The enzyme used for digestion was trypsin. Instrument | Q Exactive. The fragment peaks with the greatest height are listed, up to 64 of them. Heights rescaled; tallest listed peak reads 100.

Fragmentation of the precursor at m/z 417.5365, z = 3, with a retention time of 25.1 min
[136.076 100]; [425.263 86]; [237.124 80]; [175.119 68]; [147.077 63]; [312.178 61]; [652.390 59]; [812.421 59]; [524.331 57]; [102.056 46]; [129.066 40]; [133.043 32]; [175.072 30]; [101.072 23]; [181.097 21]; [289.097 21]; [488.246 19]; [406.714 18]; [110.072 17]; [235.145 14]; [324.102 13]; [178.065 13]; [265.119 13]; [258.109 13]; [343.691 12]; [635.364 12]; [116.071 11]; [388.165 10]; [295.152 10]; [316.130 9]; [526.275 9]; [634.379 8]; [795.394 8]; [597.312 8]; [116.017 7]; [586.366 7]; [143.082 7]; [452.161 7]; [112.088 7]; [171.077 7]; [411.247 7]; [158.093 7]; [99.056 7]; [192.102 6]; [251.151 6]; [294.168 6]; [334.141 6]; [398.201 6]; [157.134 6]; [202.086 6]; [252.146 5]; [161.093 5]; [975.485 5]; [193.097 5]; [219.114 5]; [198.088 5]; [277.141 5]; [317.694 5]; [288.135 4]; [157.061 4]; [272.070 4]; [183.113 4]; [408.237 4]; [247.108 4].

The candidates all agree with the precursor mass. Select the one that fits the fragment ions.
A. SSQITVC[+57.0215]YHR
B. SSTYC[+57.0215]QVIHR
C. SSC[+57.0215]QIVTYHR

B, SSTYC[+57.0215]QVIHR. Matched b and y ions by option: 3 for A, 10 for B and 3 for C.

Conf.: firm, 99%
Peak annotations:
175.12	y1
312.18	y2
425.26	y3
524.33	y4
652.39	y5
812.42	y6
406.71	y6^2+
975.49	y7
488.25	y7^2+
175.07	b2
158.09	y1-17
294.17	y2-18
295.15	y2-17
408.24	y3-17
635.36	y5-17
795.39	y6-17
398.20	y6-17^2+
157.06	b2-18
258.11	b3-18
147.08	a2
237.12	internal-TY-28
247.11	internal-TY-18
251.15	internal-IH
265.12	internal-TY
289.10	internal-C[+57.0215]Q
324.10	internal-YC[+57.0215]
388.17	internal-C[+57.0215]QV
452.16	internal-YC[+57.0215]Q
101.07	Q immonium
110.07	H immonium
112.09	R-17 immonium
133.04	C(cam) immonium
136.08	Y immonium